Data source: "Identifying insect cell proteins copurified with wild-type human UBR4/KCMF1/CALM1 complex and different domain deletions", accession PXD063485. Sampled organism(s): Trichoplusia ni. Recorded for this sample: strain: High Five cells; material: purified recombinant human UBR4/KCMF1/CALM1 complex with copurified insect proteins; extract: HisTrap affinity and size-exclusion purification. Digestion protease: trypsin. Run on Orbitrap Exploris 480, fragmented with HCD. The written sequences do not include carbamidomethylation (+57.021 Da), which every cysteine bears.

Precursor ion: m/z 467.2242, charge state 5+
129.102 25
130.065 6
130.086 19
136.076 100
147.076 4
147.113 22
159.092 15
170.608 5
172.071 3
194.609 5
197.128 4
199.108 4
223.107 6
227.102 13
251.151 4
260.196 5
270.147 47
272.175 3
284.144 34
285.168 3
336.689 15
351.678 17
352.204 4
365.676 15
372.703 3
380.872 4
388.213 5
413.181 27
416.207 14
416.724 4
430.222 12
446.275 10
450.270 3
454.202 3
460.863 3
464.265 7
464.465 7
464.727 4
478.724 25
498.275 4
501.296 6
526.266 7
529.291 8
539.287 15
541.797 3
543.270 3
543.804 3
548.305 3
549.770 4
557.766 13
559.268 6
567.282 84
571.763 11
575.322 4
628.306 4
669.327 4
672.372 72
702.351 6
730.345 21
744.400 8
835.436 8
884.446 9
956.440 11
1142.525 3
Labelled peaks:
y1 +K	147.113
y4 +HMQ	543.270
y7 +PLM	884.446
y11^2	669.327
b3 +GRA	285.168
b4 +M	416.207
b5 +I	529.291
y1-18	129.102
y1-17	130.086
a4	388.213
a5	501.296
int STHQ	454.202
Imm-Y	136.076
Sequences that fit:
#1 GRAMIESSYSTHQPLMHMQK	0.90
Molecular formula: C98H158N30O30S3 | Intensity explained: 27% | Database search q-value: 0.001 | Neutral mass: 2331.085 Da | Order taken from the database: G1-A3, E6-Y9, S10-Q13, P14-M16, H17-Q19